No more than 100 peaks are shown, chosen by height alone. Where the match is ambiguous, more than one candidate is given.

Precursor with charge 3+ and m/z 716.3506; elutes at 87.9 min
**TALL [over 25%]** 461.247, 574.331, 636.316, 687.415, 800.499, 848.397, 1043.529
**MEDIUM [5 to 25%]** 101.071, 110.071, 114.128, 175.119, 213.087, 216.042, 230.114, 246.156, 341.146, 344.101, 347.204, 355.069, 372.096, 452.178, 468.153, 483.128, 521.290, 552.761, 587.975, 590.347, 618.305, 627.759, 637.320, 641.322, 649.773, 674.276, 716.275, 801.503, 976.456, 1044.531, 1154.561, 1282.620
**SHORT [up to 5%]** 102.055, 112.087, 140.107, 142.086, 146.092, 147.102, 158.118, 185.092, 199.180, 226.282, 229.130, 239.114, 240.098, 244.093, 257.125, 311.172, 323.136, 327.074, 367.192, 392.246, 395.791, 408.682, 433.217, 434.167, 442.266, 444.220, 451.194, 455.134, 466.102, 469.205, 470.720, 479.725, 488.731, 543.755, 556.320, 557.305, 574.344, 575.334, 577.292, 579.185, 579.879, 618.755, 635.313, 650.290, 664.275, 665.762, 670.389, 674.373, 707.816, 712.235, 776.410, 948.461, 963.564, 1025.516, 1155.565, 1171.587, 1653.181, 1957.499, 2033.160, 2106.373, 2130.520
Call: (+304.21)-SEDPDQQY(+79.97)LILNTAR
Posterior probability: 99%
Calculated mass: 2146.0268 Da | Share of listed intensity explained: 72% | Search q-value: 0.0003 | Source protein: Vacuolar protein sorting-associated protein 35 (VPS35, Q96QK1) | Protein's organism: Homo sapiens | Neutral mass: 2146.030 Da | Order not shown by the fragments: P4-D5
Peak labels:
* 175.119 = y1
* 246.156 = y2
* 347.204 = y3
* 461.247 = y4
* 574.331 = y5
* 687.415 = y6
* 800.499 = y7
* 1043.529 = y8
* 1171.587 = y9
* 392.246 = b1
* 521.290 = b2
* 636.316 = b3
* 848.397 = b5
* 976.456 = b6
* 229.130 = y2-17
* 444.220 = y4-17
* 556.320 = y5-18
* 557.305 = y5-17
* 670.389 = y6-17
* 1025.516 = y8-18
* 1154.561 = y9-17
* 577.292 = y9-18(2+)
* 1282.620 = y10-17
* 641.322 = y10-18(2+)
* 618.305 = b3-18
* 948.461 = a6
* 185.092 = DP-28 internal
* 213.087 = DP internal
* 244.093 = DQ internal
* 257.125 = QQ internal
* 341.146 = PDQ internal
* 344.101 = QY(+79.97)-28 internal
* 372.096 = QY(+79.97) internal
* 442.266 = ILNT internal
* 469.205 = PDQQ internal
* 712.235 = PDQQY(+79.97) internal
* 101.071 = Q immonium
* 102.055 = E immonium
* 112.087 = R-17 immonium
* 216.042 = Y(ph) immonium
* 575.334 = y5 isotope
* 637.320 = b3 isotope
* 801.503 = y7 isotope
* 1044.531 = y8 isotope
* 1155.565 = y9-17 isotope

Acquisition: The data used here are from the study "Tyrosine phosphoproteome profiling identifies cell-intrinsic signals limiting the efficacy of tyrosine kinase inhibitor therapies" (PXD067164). Sample: Homo sapiens. Experimental condition: material: cultured cancer cells; medium: RPMI-1640 with 10% FBS; extract: phosphotyrosine peptide immunoprecipitation then Fe-NTA enrichment. Cleaved with trypsin. Which instrument and fragmentation? Orbitrap Exploris 480 and HCD.